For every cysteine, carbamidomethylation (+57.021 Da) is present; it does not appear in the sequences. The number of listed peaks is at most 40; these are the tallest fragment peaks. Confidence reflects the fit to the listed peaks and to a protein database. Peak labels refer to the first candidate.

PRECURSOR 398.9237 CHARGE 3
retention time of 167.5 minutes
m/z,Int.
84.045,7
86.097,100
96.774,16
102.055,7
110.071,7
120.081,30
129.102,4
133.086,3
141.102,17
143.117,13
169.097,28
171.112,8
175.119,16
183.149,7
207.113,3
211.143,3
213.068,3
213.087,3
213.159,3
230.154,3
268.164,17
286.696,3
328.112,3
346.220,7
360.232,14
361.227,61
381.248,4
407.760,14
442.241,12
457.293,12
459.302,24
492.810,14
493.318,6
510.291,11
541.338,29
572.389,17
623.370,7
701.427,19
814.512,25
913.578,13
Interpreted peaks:
84.045	imm. E-18
86.097	imm. L/I
102.055	imm. E
141.102	int. AP-28
143.117	int. LG-28
169.097	int. AP
171.112	int. LG
175.119	y1
213.159	int. LV
268.164	int. APV
286.696	y5^2+
361.227	y10^3+
381.248	b4
407.760	y7^2+
457.293	y8^2+
510.291	b5
541.338	y10^2+
572.389	y5
623.370	b6
814.512	y7
913.578	y8
Top hit: IAPVELGLVKR 35%; else IAVPELGLVKR 30%; else IAVPELLGVKR 10%
These differ by one swap of neighbours.

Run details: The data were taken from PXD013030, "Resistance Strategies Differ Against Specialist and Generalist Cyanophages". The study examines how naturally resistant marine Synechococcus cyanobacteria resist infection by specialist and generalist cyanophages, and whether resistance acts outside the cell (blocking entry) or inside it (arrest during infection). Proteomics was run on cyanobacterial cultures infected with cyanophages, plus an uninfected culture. Experimental condition: organism: Synechococcus; treatment: cyanophage infection. Peptides were produced with trypsin as the protease. Mass spectrometer: Q Exactive. Fragmentation method: HCD.